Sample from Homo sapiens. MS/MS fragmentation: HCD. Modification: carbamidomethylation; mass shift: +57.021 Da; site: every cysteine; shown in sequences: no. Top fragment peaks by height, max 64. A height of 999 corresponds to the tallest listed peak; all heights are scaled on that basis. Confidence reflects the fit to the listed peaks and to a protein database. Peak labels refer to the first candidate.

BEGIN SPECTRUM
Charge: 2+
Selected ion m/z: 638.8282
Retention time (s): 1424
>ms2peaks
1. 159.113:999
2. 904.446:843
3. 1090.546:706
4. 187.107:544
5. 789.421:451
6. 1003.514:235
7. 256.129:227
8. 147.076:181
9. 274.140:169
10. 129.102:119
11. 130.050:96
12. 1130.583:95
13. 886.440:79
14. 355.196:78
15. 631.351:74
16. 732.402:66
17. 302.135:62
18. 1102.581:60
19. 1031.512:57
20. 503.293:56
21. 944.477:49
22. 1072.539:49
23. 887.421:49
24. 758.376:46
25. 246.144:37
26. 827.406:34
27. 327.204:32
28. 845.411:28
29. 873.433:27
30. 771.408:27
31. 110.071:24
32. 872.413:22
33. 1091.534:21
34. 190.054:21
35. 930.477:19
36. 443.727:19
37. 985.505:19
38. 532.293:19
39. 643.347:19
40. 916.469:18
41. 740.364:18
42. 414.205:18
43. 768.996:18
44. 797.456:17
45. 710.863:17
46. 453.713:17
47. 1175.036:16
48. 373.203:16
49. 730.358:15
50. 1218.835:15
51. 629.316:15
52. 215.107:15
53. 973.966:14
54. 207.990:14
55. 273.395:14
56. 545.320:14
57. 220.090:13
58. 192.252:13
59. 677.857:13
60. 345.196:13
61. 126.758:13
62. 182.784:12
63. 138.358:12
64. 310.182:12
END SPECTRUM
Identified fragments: 147.076 = y1 | 246.144 = y2 | 503.293 = y4 | 631.351 = y5 | 732.402 = y6 | 789.421 = y7 | 904.446 = y8 | 1003.514 = y9 | 1090.546 = y10 | 187.107 = b2 | 274.140 = b3 | 373.203 = b4 | 1031.512 = b10 | 1130.583 = b11 | 130.050 = y1-NH3 | 771.408 = y7-H2O | 886.440 = y8-H2O | 887.421 = y8-NH3 | 443.727 = y8-H2O++ | 985.505 = y9-H2O | 1072.539 = y10-H2O | 256.129 = b3-H2O | 355.196 = b4-H2O | 159.113 = a2 | 1102.581 = a11 | 302.135 = internal SVD
Leading candidate: SVSVDGTQRTVQ
How sure: 99%
Next best: none in contention
PTMs: none
Elemental formula: C51H89N17O21
Monoisotopic mass: 1275.6419 Da
Error: -0.0 ppm
Matched intensity: 86%
Cleavages seen: 9 of 11
Protein: Propionyl-CoA carboxylase alpha chain, mitochondrial (PCCA, P05165)
Taxon: Homo sapiens
Precursor neutral mass: 1275.642 Da
Order taken from the database: S1-V2, R9-T10